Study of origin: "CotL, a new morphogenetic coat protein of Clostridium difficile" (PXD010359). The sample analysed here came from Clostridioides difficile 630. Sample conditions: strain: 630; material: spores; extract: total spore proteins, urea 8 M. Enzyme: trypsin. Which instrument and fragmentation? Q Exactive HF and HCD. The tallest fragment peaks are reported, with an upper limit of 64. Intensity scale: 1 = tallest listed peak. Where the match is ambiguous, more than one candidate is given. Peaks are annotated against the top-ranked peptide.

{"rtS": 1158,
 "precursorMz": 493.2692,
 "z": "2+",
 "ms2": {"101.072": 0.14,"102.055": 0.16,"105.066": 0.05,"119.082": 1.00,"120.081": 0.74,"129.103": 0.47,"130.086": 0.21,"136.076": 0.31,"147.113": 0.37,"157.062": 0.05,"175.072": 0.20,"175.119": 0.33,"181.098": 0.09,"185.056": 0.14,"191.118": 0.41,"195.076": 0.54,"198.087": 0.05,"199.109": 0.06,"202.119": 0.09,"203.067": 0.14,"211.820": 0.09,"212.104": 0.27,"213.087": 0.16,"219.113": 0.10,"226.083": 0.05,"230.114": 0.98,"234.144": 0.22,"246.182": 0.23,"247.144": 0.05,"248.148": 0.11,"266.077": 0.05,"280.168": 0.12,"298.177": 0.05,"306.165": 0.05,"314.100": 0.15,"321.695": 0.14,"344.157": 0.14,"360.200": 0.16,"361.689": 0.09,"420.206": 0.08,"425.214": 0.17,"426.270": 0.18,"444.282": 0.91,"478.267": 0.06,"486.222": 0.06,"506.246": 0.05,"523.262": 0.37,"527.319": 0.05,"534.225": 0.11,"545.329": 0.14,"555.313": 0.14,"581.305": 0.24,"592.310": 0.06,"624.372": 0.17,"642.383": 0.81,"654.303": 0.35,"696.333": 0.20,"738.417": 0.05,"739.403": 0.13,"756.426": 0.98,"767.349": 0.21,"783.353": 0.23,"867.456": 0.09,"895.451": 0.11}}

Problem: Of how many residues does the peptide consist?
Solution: Residue count: 9.

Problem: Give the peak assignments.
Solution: 147.113 -> y(1); 246.182 -> y(2); 444.282 -> y(4); 545.329 -> y(5); 642.383 -> y(6); 321.695 -> y(6)++; 756.426 -> y(7); 230.114 -> b(2); 344.157 -> b(3); 129.103 -> y(1)-H2O; 130.086 -> y(1)-NH3; 426.270 -> y(4)-H2O; 527.319 -> y(5)-H2O; 624.372 -> y(6)-H2O; 738.417 -> y(7)-H2O; 739.403 -> y(7)-NH3; 867.456 -> y(8)-NH3; 212.104 -> b(2)-H2O; 213.087 -> b(2)-NH3; 202.119 -> a(2); 181.098 -> int. PT-H2O; 199.109 -> int. PT; 280.168 -> int. PTV-H2O; 298.177 -> int. PTV; 101.072 -> Imm-Q

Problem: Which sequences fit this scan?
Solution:
1. TQNPTPTVK - confident, 99%